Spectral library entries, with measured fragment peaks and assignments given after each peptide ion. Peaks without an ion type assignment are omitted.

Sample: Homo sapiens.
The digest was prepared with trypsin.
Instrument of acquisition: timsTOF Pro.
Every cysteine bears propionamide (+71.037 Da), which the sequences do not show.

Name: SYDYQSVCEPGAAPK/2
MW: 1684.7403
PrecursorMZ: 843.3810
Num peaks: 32
223.108 5 a2
244.169 7 y2
251.103 11 b2
279.098 8 int YD
292.133 6 int YQ
315.200 12 y3
361.155 5 int SVC
366.130 58 b3
379.164 4 int YQS
407.159 14 int DYQ
494.193 5 int DYQS
501.197 17 a4
529.194 22 b4
540.316 100 y6
570.223 4 int YDYQ
579.289 5 y11^2
579.786 5 y11^2 isotope
629.255 6 a5
651.346 4 y7-H2O
657.258 17 b5
660.819 6 y12^2
669.361 34 y7
709.820 7 y13-NH3^2
726.271 7 b6-H2O
744.290 7 b6
825.342 11 b7-H2O
834.870 6 precursor-NH3^2
942.475 37 y9
1029.503 96 y10
1140.532 13 y11-NH3
1157.568 26 y11
1320.633 5 y12
How sure: firm

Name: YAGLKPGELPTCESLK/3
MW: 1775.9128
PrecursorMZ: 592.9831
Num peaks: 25
235.110 4 b2
292.135 4 b3
347.233 10 y3
377.217 5 a4
397.208 9 int PGEL
405.220 4 b4
424.715 17 y7^2
458.264 4 y4-H2O
502.198 5 int PTCE
613.803 7 y11-H2O^2
650.316 17 y5
686.863 6 y12^2
702.316 4 int PTCESL
751.370 28 y6
771.917 17 y14^2
772.417 19 y14^2 isotope
798.424 5 b8-H2O
807.436 24 y15^2
816.430 54 b8
830.401 6 y7-H2O
848.419 100 y7
929.511 18 b9
961.515 4 y8
1147.564 5 y10
1244.615 31 y11
How sure: firm

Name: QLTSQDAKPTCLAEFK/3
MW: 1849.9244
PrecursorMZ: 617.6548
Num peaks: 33
294.184 27 y2
315.131 8 int QDA
326.169 6 b3-NH3
402.166 6 int SQDA
405.215 6 y3-H2O
430.228 6 b4
476.745 8 b9-NH3^2
490.250 17 y8^2
494.261 17 y4
540.277 10 b5-H2O
554.301 6 y9^2
554.805 8 y9^2 isotope
557.275 7 int PTCLA
589.820 13 y10^2
607.346 8 y5
611.648 31 precursor-H2O^3
611.983 59 precursor-NH3^3
647.330 17 y11^2
655.306 39 b6-H2O
686.319 12 int PTCLAE
702.852 29 y12-NH3^2
711.362 14 y12^2
711.863 16 y12^2 isotope
726.347 32 b7-H2O
754.877 23 y13^2
781.390 13 y6
805.401 36 y14^2
854.439 25 b8-H2O
861.945 11 y15^2
882.441 12 y7
961.490 6 y8-H2O
979.492 100 y8
1178.612 6 y10
How sure: firm